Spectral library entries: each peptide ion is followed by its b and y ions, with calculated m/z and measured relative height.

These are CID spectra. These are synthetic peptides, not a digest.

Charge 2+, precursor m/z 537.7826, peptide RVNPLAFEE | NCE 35
> 256.177 3 (b(2))
> 277.103 47 (y(2))
> 326.200 4 (b(6)^2+)
> 370.220 21 (b(3))
> 399.735 18 (b(7)^2+)
> 424.171 57 (y(3))
> 464.256 56 (b(8)^2+)
> 467.272 3 (b(4))
> 495.209 30 (y(4))
> 580.357 33 (b(5))
> 651.394 93 (b(6))
> 705.345 27 (y(6))
> 798.462 100 (b(7))
> 819.388 2 (y(7))
> 927.505 47 (b(8))

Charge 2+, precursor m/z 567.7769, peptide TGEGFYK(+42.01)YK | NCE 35
> 288.119 20 (b(3))
> 310.176 34 (y(2))
> 322.176 2 (y(4)^2+)
> 345.140 8 (b(4))
> 395.710 3 (y(5)^2+)
> 413.193 3 (b(7)^2+)
> 424.221 3 (y(6)^2+)
> 480.282 41 (y(3))
> 488.742 22 (y(7)^2+)
> 492.209 20 (b(5))
> 494.724 6 (b(8)^2+)
> 517.253 17 (y(8)^2+)
> 643.345 91 (y(4))
> 655.272 7 (b(6))
> 790.413 27 (y(5))
> 825.378 17 (b(7))
> 847.435 100 (y(6))
> 976.477 21 (y(7))
> 988.441 21 (b(8))
> 1033.499 6 (y(8))

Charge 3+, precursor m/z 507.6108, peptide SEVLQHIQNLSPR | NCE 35
> 217.082 17 (b(2))
> 272.172 1 (y(2))
> 293.669 1 (y(5)^2+)
> 316.150 6 (b(3))
> 357.698 2 (y(6)^2+)
> 359.204 6 (y(3))
> 414.240 1 (y(7)^2+)
> 429.234 3 (b(4))
> 468.251 3 (b(8)^2+)
> 472.288 2 (y(4))
> 482.770 6 (y(8)^2+)
> 525.272 1 (b(9)^2+)
> 546.799 11 (y(9)^2+)
> 581.814 3 (b(10)^2+)
> 586.331 6 (y(5))
> 603.341 37 (y(10)^2+)
> 652.875 100 (y(11)^2+)
> 694.352 1 (b(6))
> 714.389 2 (y(6))
> 807.436 1 (b(7))

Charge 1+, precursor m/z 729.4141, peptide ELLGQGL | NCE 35
> 243.134 7 (b(2))
> 317.182 16 (y(3))
> 356.218 32 (b(3))
> 374.203 38 (y(4))
> 413.239 8 (b(4))
> 487.287 90 (y(5))
> 541.298 100 (b(5))
> 598.320 49 (b(6))
> 600.372 3 (y(6))

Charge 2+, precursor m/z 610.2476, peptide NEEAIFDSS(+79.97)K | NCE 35
> 244.093 39 (b(2))
> 314.111 2 (y(2))
> 332.123 1 (y(5)^2+)
> 373.135 29 (b(3))
> 401.143 14 (y(3))
> 424.184 2 (y(7)^2+)
> 444.173 46 (b(4))
> 488.705 4 (y(8)^2+)
> 516.170 70 (y(4))
> 553.226 15 (y(9)^2+)
> 557.257 45 (b(5))
> 663.239 100 (y(5))
> 704.325 9 (b(6))
> 776.323 44 (y(6))
> 819.352 7 (b(7))
> 847.360 55 (y(7))
> 976.402 57 (y(8))

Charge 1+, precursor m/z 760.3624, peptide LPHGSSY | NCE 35
> 348.203 4 (b(3))
> 405.224 3 (b(4))
> 492.257 2 (b(5))
> 550.226 100 (y(5))
> 579.289 4 (b(6))
> 647.278 4 (y(6))

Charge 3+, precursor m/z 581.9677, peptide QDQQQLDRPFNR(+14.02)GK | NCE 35
> 244.093 6 (b(2))
> 244.651 2 (y(4)^2+)
> 318.185 2 (y(5)^2+)
> 366.711 7 (y(6)^2+)
> 372.151 9 (b(3))
> 374.251 2 (y(3))
> 444.762 99 (y(7)^2+)
> 488.294 17 (y(4))
> 500.210 7 (b(4))
> 502.275 71 (y(8)^2+)
> 506.744 16 (b(8)^2+)
> 555.270 46 (b(9)^2+)
> 558.817 100 (y(9)^2+)
> 622.847 55 (y(10)^2+)
> 628.269 3 (b(5))
> 635.362 4 (y(5))
> 685.826 3 (b(11)^2+)
> 686.876 44 (y(11)^2+)
> 732.415 23 (y(6))
> 741.353 5 (b(6))
> 750.905 57 (y(12)^2+)
> 808.419 23 (y(13)^2+)
> 856.380 9 (b(7))
> 888.516 2 (y(7))

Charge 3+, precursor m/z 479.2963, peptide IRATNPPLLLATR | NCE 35
> 175.119 2 (y(1))
> 230.648 4 (y(4)^2+)
> 276.167 10 (y(2))
> 278.664 2 (b(5)^2+)
> 287.190 10 (y(5)^2+)
> 327.190 23 (b(6)^2+)
> 347.204 50 (y(3))
> 375.716 27 (b(7)^2+)
> 392.258 4 (y(7)^2+)
> 432.259 57 (b(8)^2+)
> 440.784 100 (y(8)^2+)
> 460.288 51 (y(4))
> 488.801 45 (b(9)^2+)
> 545.343 38 (b(10)^2+)
> 556.320 82 (b(5))
> 573.372 45 (y(5))
> 580.861 17 (b(11)^2+)
> 631.385 6 (b(12)^2+)
> 653.373 2 (b(6))
> 686.456 19 (y(6))
> 750.426 1 (b(7))
> 783.509 22 (y(7))
> 863.510 11 (b(8))
> 880.561 1 (y(8))
> 976.594 5 (b(9))

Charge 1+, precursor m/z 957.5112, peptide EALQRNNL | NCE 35
> 314.171 2 (b(3))
> 442.230 1 (b(4))
> 516.289 4 (y(4))
> 598.331 23 (b(5))
> 644.347 4 (y(5))
> 712.374 11 (b(6))
> 757.432 6 (y(6))
> 826.417 34 (b(7))
> 828.469 100 (y(7))

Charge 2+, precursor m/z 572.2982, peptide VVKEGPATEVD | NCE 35
> 199.144 14 (b(2))
> 233.113 9 (y(2))
> 327.239 5 (b(3))
> 362.156 4 (y(3))
> 391.724 1 (b(8)^2+)
> 456.282 41 (b(4))
> 463.203 6 (y(4))
> 473.230 6 (y(9)^2+)
> 505.779 57 (b(10)^2+)
> 513.303 18 (b(5))
> 522.764 12 (y(10)^2+)
> 534.241 8 (y(5))
> 610.356 2 (b(6))
> 631.293 24 (y(6))
> 681.393 12 (b(7))
> 688.315 14 (y(7))
> 782.441 23 (b(8))
> 817.357 39 (y(8))
> 911.483 47 (b(9))
> 945.452 100 (y(9))
> 1010.552 3 (b(10))
> 1044.521 3 (y(10))

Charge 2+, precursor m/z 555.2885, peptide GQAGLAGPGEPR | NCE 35
> 175.119 3 (y(1))
> 186.087 7 (b(2))
> 257.124 6 (b(3))
> 272.172 53 (y(2))
> 314.146 2 (b(4))
> 342.177 2 (y(7)^2+)
> 398.719 2 (y(8)^2+)
> 401.214 7 (y(3))
> 427.230 30 (b(5))
> 458.236 3 (y(4))
> 462.749 27 (y(10)^2+)
> 498.267 45 (b(6))
> 526.778 8 (y(11)^2+)
> 612.310 100 (y(6))
> 652.341 2 (b(8))
> 683.347 81 (y(7))
> 709.363 6 (b(9))
> 796.431 8 (y(8))
> 838.405 41 (b(10))
> 853.453 23 (y(9))
> 924.490 21 (y(10))
> 935.458 1 (b(11))